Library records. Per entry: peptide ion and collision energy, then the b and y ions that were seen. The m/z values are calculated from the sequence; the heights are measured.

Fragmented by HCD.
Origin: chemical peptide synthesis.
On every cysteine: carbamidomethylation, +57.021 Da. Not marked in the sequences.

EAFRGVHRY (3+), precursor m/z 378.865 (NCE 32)
182.081 11.8 (y1)
238.124 45.7 (y3++)
338.182 42.1 (y2)
394.220 23.3 (y6++)
467.754 56.9 (y7++)
475.241 100.0 (y3)
477.257 10.5 (b8++)
503.272 49.7 (y8++)
574.310 9.5 (y4)
631.331 28.3 (y5)

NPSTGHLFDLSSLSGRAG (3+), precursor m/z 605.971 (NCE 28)
147.076 7.5 (y2)
212.103 10.4 (b2)
360.199 29.9 (y4)
447.231 100.0 (y5)
485.225 23.4 (b9++)
541.767 13.2 (b10++)
560.315 46.7 (y6)
585.283 7.1 (b11++)
594.263 8.2 (b6)
647.347 65.1 (y7)
680.354 9.3 (y13++)
707.347 6.6 (b7)
734.379 66.4 (y8)
759.389 6.4 (y15++)
802.905 17.3 (y16++)
847.463 13.2 (y9)
962.490 12.4 (y10)
969.442 14.6 (b9)
1082.526 7.0 (b10)

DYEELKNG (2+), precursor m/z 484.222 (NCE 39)
190.082 22.1 (y2)
279.098 55.4 (b2)
318.177 100.0 (y3)
408.140 15.2 (b3)
431.261 28.7 (y4)
537.183 4.4 (b4)
560.304 13.7 (y5)
689.346 14.2 (y6)

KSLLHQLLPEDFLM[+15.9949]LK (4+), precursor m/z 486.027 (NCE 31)
147.113 11.9 (y1)
260.197 20.7 (y2)
260.662 2.1 (y4++)
290.184 1.6 (b5++)
334.196 15.9 (y5++)
354.214 35.0 (b6++)
407.232 52.4 (y3)
410.756 91.7 (b7++)
442.302 1.9 (b4)
467.298 100.0 (b8++)
504.757 5.3 (y8++)
515.824 14.2 (b9++)
520.316 89.8 (y4)
579.361 10.4 (b5)
580.345 8.9 (b10++)
637.859 20.7 (b11++)
667.385 37.3 (y5)
707.420 14.4 (b6)
711.393 4.3 (b12++)
782.412 32.8 (y6)
820.504 27.4 (b7)
911.454 3.9 (y7)
933.588 52.8 (b8)

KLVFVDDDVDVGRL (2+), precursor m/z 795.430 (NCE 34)
132.102 0.9 (y1)
242.186 20.0 (b2)
288.203 3.2 (y2)
341.255 39.0 (b3)
345.224 14.2 (y3)
444.293 97.0 (y4)
488.323 20.0 (b4)
559.320 10.5 (y5)
587.392 10.5 (b5)
658.388 43.9 (y6)
702.419 4.5 (b6)
729.883 1.5 (b13++)
773.415 34.0 (y7)
817.445 2.5 (b7)
888.442 36.4 (y8)
932.472 3.7 (b8)
1003.469 64.9 (y9)
1102.537 58.2 (y10)
1146.568 5.3 (b10)
1249.606 100.0 (y11)
1348.674 72.8 (y12)
1461.758 25.9 (y13)

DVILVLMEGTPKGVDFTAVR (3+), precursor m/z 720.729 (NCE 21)
215.103 42.1 (b2)
328.187 49.0 (b3)
441.271 33.2 (b4)
540.339 30.8 (b5)
545.306 22.4 (y10++)
595.830 43.3 (y11++)
624.341 9.3 (y12++)
648.865 27.8 (b12++)
653.423 11.2 (b6)
688.862 20.2 (y13++)
754.382 67.1 (y14++)
810.924 98.1 (y15++)
860.459 100.0 (y16++)
917.001 92.9 (y17++)
973.543 69.9 (y18++)

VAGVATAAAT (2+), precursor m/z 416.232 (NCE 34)
120.066 100.0 (y1)
171.113 30.4 (b2)
191.103 17.6 (y2)
228.134 33.6 (b3)
327.203 4.1 (b4)
398.240 4.8 (b5)
499.287 8.2 (b6)
570.325 9.6 (b7)

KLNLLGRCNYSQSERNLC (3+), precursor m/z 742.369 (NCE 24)
179.048 42.4 (y1)
242.186 11.6 (b2)
356.229 5.2 (b3)
469.313 7.6 (b4)
535.300 5.3 (b9++)
562.277 3.8 (y4)
582.397 5.9 (b5)
616.832 13.6 (b10++)
660.348 14.1 (b11++)
724.377 9.9 (b12++)
767.893 5.3 (b13++)
778.351 12.3 (y6)
793.844 5.7 (y12++)
822.354 45.6 (y13++)
832.415 6.2 (b14++)
878.896 45.6 (y14++)
906.410 9.1 (y7)
935.438 28.7 (y15++)
967.487 4.6 (b16++)
992.460 100.0 (y16++)
993.442 37.8 (y8)
1024.029 30.1 (b17++)
1049.002 73.5 (y17++)

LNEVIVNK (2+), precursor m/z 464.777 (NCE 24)
147.113 7.1 (y1)
228.134 67.5 (b2)
237.158 0.5 (y4++)
261.156 30.6 (y2)
286.692 0.5 (y5++)
351.213 0.6 (y6++)
357.177 30.1 (b3)
360.224 38.0 (y3)
408.235 7.6 (y7++)
456.245 11.0 (b4)
473.308 88.5 (y4)
569.329 5.0 (b5)
572.377 48.5 (y5)
668.398 1.4 (b6)
701.419 100.0 (y6)
782.441 0.6 (b7)
815.462 59.6 (y7)

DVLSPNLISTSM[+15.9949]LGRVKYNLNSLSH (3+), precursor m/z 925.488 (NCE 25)
156.077 11.4 (y1)
215.103 43.2 (b2)
243.109 4.8 (y2)
328.187 40.3 (b3)
415.219 39.0 (b4)
557.268 1.8 (y5)
694.376 2.4 (y12++)
739.398 3.5 (b7)
784.395 1.8 (y7)
824.435 2.1 (y14++)
852.483 3.0 (b8)
867.951 4.3 (y15++)
914.503 1.8 (b17++)
918.475 5.3 (y16++)
947.458 3.0 (y8)
961.991 27.7 (y17++)
1018.533 19.9 (y18++)
1075.075 4.1 (y19++)
1075.553 7.0 (y9)
1132.097 5.1 (y20++)
1180.623 100.0 (y21++)
1224.139 40.4 (y22++)
1280.681 16.7 (y23++)
1310.194 1.8 (b24++)

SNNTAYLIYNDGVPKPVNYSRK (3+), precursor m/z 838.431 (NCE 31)
147.113 16.9 (y1)
202.082 45.2 (b2)
277.158 11.8 (y4++)
316.125 11.6 (b3)
417.173 13.5 (b4)
432.240 8.7 (y7++)
488.210 6.9 (b5)
544.814 24.0 (y9++)
622.859 19.1 (y11++)
651.273 8.5 (b6)
667.352 10.7 (y5)
680.373 6.8 (y12++)
737.394 16.6 (y13++)
818.926 54.9 (y14++)
863.473 41.7 (y7)
875.468 58.0 (y15++)
932.010 40.5 (y16++)
1013.541 58.4 (y17++)
1049.060 39.6 (y18++)
1088.621 100.0 (y9)
1099.584 16.4 (y19++)
1156.605 18.0 (y20++)
1244.711 16.0 (y11)
1359.738 7.0 (y12)
1473.781 5.1 (y13)
1636.844 8.6 (y14)

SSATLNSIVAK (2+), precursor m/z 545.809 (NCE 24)
147.113 10.1 (y1)
175.071 35.5 (b2)
218.150 20.3 (y2)
246.108 12.2 (b3)
317.218 14.1 (y3)
347.156 22.9 (b4)
372.734 3.2 (y7++)
423.258 9.4 (y8++)
430.302 5.8 (y4)
458.777 27.1 (y9++)
460.240 8.0 (b5)
502.293 7.1 (y10++)
517.334 14.8 (y5)
574.283 1.9 (b6)
631.377 79.6 (y6)
661.315 1.4 (b7)
744.461 72.9 (y7)
774.399 2.5 (b8)
845.509 100.0 (y8)
873.468 2.7 (b9)
916.546 70.5 (y9)
944.505 1.9 (b10)
1003.578 3.4 (y10)

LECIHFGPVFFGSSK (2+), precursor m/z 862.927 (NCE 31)
147.113 32.2 (y1)
234.145 9.0 (y2)
378.198 30.1 (y4)
386.205 63.1 (y7++)
403.165 57.3 (b3)
516.249 6.7 (b4)
525.267 26.7 (y5)
605.306 28.4 (y11++)
653.308 25.5 (b5)
672.335 26.0 (y6)
741.864 12.5 (y13++)
800.376 26.0 (b6)
806.385 12.6 (y14++)
857.397 12.2 (b7)
868.456 10.0 (y8)
925.478 65.3 (y9)
954.450 10.7 (b8)
1072.546 68.6 (y10)
1209.605 100.0 (y11)
1322.689 12.2 (y12)